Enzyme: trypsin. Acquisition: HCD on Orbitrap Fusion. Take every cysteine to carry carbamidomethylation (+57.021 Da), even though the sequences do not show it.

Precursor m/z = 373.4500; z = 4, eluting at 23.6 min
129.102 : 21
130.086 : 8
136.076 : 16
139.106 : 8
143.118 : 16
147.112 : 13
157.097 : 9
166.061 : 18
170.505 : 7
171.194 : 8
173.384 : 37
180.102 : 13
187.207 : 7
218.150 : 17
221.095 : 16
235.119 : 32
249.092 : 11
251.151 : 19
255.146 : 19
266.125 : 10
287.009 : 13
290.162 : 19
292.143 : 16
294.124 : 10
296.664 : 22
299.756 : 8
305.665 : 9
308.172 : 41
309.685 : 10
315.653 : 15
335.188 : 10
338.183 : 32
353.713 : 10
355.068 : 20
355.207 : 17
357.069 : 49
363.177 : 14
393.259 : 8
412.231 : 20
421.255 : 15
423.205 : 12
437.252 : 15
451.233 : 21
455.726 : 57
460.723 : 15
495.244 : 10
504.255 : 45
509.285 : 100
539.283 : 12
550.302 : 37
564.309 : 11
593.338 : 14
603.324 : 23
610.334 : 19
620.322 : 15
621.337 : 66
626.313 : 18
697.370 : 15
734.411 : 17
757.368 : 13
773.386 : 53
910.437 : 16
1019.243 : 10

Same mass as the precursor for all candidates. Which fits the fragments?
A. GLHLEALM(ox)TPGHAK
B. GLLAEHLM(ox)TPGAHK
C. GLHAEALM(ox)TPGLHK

GLHLEALM(ox)TPGHAK, choice A.

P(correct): 0.99
Peak annotations: y5 (509.29), b6 (621.34), b3 (308.17), b5 (550.30), y3-NH3 (338.18), b6-H2O (603.32), y6-H2O(2+) (296.66), y1-H2O (129.10), internal HLEA (451.23), y4 (412.23), internal LH (251.15), y6 (610.33), y5(2+) (255.15), b3-H2O (290.16), b7 (734.41), y3 (355.21), y2 (218.15), a2 (143.12), internal M(ox)T-CO (221.10), internal PGH (292.14), b4 (421.26), internal PGHA (363.18), a6 (593.34), y1 (147.11), y7 (757.37), internal M(ox)T (249.09), internal GHA (266.13), y6(2+) (305.67), a4 (393.26), y1-NH3 (130.09)